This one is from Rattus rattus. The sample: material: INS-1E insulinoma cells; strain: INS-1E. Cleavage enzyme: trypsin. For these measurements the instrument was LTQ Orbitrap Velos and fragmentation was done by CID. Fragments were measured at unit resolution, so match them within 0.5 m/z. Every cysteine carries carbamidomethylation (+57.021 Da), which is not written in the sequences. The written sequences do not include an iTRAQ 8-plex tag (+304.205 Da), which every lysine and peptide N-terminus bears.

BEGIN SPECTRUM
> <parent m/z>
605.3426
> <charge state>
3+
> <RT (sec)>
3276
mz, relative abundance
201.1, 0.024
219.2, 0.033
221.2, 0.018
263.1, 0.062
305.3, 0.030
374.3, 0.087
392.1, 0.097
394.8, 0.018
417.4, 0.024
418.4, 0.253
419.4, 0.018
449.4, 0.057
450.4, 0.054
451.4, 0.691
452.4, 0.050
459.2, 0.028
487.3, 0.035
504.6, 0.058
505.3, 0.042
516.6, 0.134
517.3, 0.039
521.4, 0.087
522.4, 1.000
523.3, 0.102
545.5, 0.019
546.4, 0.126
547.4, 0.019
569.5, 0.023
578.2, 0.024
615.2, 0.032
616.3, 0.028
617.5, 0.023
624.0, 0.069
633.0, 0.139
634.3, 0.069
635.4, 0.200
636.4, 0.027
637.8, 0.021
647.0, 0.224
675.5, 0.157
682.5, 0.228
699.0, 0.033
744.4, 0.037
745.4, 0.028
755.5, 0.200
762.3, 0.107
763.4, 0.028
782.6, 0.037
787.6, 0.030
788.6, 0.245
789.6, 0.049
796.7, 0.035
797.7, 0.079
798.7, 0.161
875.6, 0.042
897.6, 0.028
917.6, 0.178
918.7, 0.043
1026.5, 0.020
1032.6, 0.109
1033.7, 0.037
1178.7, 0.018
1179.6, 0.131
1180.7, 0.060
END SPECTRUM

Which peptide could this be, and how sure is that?
1. IQELEDM[Oxidation]LAK, 0.99

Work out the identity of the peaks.
451.4 [y1]; 522.4 [y2]; 635.4 [y3]; 782.6 [y4]; 392.1 [y4^2+]; 897.6 [y5]; 449.4 [y5^2+]; 1026.5 [y6]; 699.0 [y9^2+]; 418.4 [b1]; 546.4 [b2]; 675.5 [b3]; 788.6 [b4]; 917.6 [b5]; 1032.6 [b6]; 516.6 [b6^2+]; 1179.6 [b7]; 647.0 [b8^2+]; 682.5 [b9^2+]; 419.4 [b1 M+1]; 452.4 [y1 M+1]; 523.3 [y2 M+1]; 547.4 [b2 M+1]; 636.4 [y3 M+1]; 789.6 [b4 M+1]; 918.7 [b5 M+1]; 1033.7 [b6 M+1]; 1180.7 [b7 M+1]

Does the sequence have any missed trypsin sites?
Zero.

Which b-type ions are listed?
b1, b2, b3, b4, b5, b6, b7, b8 and b9.